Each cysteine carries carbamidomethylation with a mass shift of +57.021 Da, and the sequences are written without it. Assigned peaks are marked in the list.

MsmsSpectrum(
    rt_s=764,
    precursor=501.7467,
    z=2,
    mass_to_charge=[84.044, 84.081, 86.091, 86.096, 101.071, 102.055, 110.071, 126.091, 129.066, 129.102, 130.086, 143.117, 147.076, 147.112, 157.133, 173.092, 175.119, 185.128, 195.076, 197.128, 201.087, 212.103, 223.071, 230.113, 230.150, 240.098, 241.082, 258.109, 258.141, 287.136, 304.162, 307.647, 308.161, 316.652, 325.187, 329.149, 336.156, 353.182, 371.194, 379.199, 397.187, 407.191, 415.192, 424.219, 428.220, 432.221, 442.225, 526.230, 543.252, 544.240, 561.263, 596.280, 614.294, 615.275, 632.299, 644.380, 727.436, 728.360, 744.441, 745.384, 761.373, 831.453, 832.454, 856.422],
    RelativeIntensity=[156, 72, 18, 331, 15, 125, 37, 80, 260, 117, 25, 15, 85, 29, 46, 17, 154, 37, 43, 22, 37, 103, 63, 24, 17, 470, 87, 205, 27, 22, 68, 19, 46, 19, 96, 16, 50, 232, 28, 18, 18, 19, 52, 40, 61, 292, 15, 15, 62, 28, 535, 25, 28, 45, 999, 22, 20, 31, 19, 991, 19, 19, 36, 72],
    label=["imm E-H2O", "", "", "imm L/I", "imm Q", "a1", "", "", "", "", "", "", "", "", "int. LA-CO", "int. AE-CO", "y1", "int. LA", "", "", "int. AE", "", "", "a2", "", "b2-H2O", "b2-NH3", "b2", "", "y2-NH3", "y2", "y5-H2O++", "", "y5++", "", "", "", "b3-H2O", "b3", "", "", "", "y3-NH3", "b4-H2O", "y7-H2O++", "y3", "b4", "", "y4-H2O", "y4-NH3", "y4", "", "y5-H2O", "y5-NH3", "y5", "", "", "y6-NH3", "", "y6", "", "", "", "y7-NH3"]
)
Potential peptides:
#1 EQLAEQER (99%)
PTMs: none
Calculated mass: 1001.4778 Da
Intensity explained: 79%
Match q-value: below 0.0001
From protein: Aquarius, putative (TGME49_314410, S8G2P7)
Observed mass: 1001.479 Da
Stretches of unproven order: E1-Q2

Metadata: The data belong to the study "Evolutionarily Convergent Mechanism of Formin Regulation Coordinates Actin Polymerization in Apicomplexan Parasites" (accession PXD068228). Taxonomy: Toxoplasma gondii ME49. Experimental condition: strain: ME49; extract: in-gel tryptic digest. Digested with trypsin. Source instrument: Orbitrap Eclipse.